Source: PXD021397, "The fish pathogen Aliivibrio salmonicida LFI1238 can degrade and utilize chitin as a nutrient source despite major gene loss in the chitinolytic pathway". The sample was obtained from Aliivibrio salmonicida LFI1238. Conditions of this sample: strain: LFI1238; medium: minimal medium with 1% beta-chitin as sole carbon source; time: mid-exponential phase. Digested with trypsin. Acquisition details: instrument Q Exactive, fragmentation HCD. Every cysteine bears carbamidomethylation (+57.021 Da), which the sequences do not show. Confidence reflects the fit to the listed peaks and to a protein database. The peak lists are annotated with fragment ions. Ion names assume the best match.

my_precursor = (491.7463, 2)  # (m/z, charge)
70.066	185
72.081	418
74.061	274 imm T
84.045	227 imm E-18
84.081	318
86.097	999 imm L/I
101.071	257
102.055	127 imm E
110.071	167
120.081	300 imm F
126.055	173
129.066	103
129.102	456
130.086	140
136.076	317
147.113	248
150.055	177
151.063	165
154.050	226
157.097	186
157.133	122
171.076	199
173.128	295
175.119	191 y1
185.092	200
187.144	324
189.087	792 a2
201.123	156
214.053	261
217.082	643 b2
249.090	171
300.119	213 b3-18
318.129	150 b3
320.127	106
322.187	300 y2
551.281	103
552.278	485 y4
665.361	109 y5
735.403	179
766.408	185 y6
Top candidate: SETITEFR 99%
Modifications: none | Elemental formula: C42H67N11O16 | Monoisotopic mass: 981.4767 Da | Share of listed intensity explained: 47% | Cleavages seen: 5 of 7 | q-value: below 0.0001 | Organism: Aliivibrio salmonicida | Observed mass: 981.478 Da | Residues whose order the peaks leave open: S1-E2, T5-E6